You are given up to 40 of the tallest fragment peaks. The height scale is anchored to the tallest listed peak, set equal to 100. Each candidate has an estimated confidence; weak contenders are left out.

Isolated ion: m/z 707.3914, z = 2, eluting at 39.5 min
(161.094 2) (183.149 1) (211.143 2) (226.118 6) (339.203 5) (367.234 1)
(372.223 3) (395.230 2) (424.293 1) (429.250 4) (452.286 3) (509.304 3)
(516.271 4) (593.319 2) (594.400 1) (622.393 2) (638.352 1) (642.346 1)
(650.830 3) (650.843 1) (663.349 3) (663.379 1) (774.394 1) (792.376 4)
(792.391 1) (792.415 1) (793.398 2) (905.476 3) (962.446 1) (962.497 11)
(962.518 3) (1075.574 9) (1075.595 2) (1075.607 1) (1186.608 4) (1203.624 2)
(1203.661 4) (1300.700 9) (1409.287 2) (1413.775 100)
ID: LPQLGIEFSGPGAK, probability 99%
Calculated monoisotopic mass: 1412.7664 Da
Explained intensity: 85%
Backbone bonds with an ion: 10 of 13
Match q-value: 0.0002
Ion assignments:
(161.094 2)(?) (183.149 1)(a2) (211.143 2)(b2) (226.118 6)(int PGA) (339.203 5)(b3) (367.234 1)(?)
(372.223 3)(y4) (395.230 2)(?) (424.293 1)(a4) (429.250 4)(y5) (452.286 3)(b4) (509.304 3)(b5)
(516.271 4)(y6) (593.319 2)(y12-H2O++) (594.400 1)(a6) (622.393 2)(b6) (638.352 1)(int PQLGIE) (642.346 1)(y13-NH3++)
(650.830 3)(?) (650.843 1)(y13++) (663.349 3)(y7) (663.379 1)(?) (774.394 1)(?) (792.376 4)(?)
(792.391 1)(y8) (792.415 1)(?) (793.398 2)(?) (905.476 3)(y9) (962.446 1)(?) (962.497 11)(y10)
(962.518 3)(?) (1075.574 9)(y11) (1075.595 2)(?) (1075.607 1)(?) (1186.608 4)(y12-NH3) (1203.624 2)(y12)
(1203.661 4)(?) (1300.700 9)(y13) (1409.287 2)(?) (1413.775 100)(p)

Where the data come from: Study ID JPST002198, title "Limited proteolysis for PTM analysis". A mycobacterial DNA-binding protein with a long lysine-rich intrinsically disordered region was analysed for post-translational modifications by limited trypsin proteolysis. The native mycobacterial protein was compared with a recombinant version expressed in E. coli, which lacked the lysine methylation. Enzyme: trypsin. The instrument in this experiment was TripleTOF 5600.